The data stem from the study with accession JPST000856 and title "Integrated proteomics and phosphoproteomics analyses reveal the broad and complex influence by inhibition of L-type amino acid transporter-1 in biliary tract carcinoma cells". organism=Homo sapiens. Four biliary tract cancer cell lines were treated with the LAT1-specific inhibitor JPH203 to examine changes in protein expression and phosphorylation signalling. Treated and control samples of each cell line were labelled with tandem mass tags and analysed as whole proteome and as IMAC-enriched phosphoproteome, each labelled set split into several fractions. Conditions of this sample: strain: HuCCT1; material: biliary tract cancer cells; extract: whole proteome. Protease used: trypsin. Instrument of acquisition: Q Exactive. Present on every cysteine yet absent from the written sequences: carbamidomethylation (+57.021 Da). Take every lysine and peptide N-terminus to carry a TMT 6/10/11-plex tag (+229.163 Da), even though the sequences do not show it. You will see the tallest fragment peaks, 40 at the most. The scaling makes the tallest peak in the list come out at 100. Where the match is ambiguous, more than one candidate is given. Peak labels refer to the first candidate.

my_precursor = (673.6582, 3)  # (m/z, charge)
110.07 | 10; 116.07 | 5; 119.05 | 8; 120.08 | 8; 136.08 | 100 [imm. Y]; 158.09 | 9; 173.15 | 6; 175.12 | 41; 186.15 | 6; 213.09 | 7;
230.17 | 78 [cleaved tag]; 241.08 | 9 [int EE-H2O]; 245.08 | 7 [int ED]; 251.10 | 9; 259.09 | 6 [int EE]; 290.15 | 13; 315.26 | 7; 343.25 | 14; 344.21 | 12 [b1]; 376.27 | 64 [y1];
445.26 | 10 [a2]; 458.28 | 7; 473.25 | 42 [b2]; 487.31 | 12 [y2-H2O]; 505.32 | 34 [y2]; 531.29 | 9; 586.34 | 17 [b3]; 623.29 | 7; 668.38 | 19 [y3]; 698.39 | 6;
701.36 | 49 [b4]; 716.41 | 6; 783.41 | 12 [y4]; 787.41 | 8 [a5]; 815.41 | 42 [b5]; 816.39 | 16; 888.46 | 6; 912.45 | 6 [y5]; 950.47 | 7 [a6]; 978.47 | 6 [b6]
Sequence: NEIDNYEEDYQ[Deamidated]K
Assignment confidence: high, 99%
Precursor error: +0.3 ppm
Intensity explained: 73%
Backbone bonds with an ion: 11 of 11
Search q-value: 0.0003
Source protein: Spectrin beta chain, non-erythrocytic 1 (SPTBN1, Q01082)
Residues: 1109-1120
Organism: Homo sapiens
Residues whose order the peaks leave open: none